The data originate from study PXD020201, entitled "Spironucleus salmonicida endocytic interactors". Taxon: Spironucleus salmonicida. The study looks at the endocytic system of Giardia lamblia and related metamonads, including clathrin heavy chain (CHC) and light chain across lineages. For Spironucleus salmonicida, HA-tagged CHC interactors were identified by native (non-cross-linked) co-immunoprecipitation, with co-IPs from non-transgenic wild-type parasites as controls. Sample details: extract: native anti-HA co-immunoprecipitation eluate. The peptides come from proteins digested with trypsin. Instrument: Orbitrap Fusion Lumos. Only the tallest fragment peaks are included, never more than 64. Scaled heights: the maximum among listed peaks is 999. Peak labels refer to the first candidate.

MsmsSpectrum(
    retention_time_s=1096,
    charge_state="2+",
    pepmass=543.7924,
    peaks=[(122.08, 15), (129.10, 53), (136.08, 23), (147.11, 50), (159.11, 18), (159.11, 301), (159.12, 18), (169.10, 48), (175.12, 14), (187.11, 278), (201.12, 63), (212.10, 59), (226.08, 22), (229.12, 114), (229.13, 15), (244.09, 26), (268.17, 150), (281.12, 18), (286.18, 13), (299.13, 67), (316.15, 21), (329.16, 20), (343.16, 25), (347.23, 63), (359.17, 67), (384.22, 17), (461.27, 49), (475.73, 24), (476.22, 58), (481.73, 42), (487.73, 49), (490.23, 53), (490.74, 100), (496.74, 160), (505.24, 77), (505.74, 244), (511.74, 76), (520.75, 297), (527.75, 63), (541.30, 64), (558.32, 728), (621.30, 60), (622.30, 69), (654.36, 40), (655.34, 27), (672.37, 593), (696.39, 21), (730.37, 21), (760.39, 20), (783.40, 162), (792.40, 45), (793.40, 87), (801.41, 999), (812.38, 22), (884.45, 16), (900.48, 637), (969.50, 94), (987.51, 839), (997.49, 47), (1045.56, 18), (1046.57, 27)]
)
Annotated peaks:
- 801.41: y(7)
- 987.51: y(9)
- 558.32: y(5)
- 900.48: y(8)
- 672.37: y(6)
- 159.11: a(2)
- 187.11: b(2)
- 783.40: y(7)-H2O
- 268.17: b(3)-H2O
- 229.12: internal VE
- 969.50: y(9)-H2O
- 299.13: internal PNS
- 541.30: y(5)-NH3
- 201.12: internal SL
- 347.23: y(3)
- 212.10: internal NP
- 129.10: y(1)-H2O
- 147.11: y(1)
- 461.27: y(4)
- 169.10: b(2)-H2O
- 654.36: y(6)-H2O
- 655.34: y(6)-NH3
- 244.09: internal EN
- 343.16: internal VEN
- 226.08: internal EN-H2O
- 316.15: internal SVE
- 281.12: internal PNS-H2O
- 286.18: b(3)
Ranked matches:
  VSVENPNSLK: 0.99
Modifications: none
Elemental formula: C46H79N13O17
Theoretical neutral mass: 1085.5717 Da
Error: -1.3 ppm
Explained intensity: 75%
Bond coverage: 8 of 9
Protein match: Dynein heavy chain (SS50377_15593, V6LJN2)
Position in protein: 4140-4149
Species: Spironucleus salmonicida
Order not fixed by the main ion series: S8-L9